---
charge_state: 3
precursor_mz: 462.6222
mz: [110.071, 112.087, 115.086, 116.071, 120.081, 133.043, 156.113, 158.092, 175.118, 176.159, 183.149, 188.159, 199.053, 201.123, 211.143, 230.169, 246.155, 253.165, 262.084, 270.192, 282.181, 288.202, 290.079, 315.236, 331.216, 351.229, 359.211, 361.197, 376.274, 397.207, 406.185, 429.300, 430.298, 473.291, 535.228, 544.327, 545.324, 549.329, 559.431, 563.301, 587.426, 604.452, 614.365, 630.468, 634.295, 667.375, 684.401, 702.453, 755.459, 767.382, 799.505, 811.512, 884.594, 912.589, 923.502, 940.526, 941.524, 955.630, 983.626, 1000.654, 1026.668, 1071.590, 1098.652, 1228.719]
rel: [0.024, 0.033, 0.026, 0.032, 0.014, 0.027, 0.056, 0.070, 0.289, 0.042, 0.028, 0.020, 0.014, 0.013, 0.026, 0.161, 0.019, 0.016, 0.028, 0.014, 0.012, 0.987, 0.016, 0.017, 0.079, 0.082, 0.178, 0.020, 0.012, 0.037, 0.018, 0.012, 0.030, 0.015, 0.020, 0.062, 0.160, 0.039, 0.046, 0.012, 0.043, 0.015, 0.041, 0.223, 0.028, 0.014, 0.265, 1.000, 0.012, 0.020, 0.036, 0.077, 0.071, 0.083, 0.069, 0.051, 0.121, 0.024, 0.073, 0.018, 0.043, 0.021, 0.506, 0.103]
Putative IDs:
#1 [TMT6plex]-K[TMT6plex]DPLADLR: 0.99
PTMs: a TMT 6/10/11-plex tag on the N-terminus and a TMT 6/10/11-plex tag on K1
Calculated monoisotopic mass: 1384.8444 Da
Precursor mass error: +0.3 ppm
Matched intensity: 66%
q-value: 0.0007
Species: Nematostella vectensis
Precursor neutral mass: 1384.845 Da
Residues the ladder does not order: none
Ions assigned:
112.087 → R-NH3 immonium
158.092 → y1-NH3
175.118 → y1
183.149 → internal-PL-CO
211.143 → internal-PL
230.169 → whole tag
270.192 → y2-H2O
282.181 → internal-PLA
288.202 → y2
397.207 → internal-DPLA
559.431 → a1
587.426 → b1
667.375 → y6-NH3
684.401 → y6
702.453 → b2
799.505 → b3
884.594 → a4
912.589 → b4
955.630 → a5
983.626 → b5
1098.652 → b6

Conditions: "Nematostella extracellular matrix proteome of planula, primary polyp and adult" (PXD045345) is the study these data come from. Species sampled: Nematostella vectensis. Experimental condition: material: decellularized mesoglea (extracellular matrix). The digestion used trypsin. The measurements were made on Q Exactive.